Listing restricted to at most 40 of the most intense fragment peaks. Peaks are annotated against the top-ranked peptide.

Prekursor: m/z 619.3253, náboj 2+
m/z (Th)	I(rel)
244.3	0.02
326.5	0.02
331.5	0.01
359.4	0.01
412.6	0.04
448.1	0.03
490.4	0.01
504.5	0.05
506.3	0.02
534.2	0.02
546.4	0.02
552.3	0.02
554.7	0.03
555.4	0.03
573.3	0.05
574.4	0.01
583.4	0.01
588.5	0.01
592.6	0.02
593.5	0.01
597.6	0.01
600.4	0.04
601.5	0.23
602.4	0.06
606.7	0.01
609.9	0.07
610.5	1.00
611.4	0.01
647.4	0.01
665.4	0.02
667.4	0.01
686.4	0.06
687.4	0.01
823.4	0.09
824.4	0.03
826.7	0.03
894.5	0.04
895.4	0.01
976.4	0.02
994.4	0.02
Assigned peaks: 573.3 y_5, 686.4 y_6 +L, 823.4 y_7 +H, 894.5 y_8 +A, 504.5 y_9++ +L, 554.7 y_10++ +T, 552.3 b_5, 665.4 b_6 +L, 534.2 b_5-H2O, 610.5 parent-H2O++, 574.4 y_5 isotope, 687.4 y_6 isotope, 824.4 y_7 isotope, 895.4 y_8 isotope
Peptide: ETLAHLNQSPK
Probability correct: 90%
Calculated mass: 1236.6463 Da | Explained intensity: 65% | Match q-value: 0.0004 | Neutral mass: 1236.636 Da

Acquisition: The sample derives from Bemisia tabaci. Conditions of this sample: material: whole adult insects; medium: cotton seedlings. The proteins were cleaved with trypsin. Instrument for these spectra: LTQ Orbitrap Velos. Fragment tolerance: 0.5 m/z.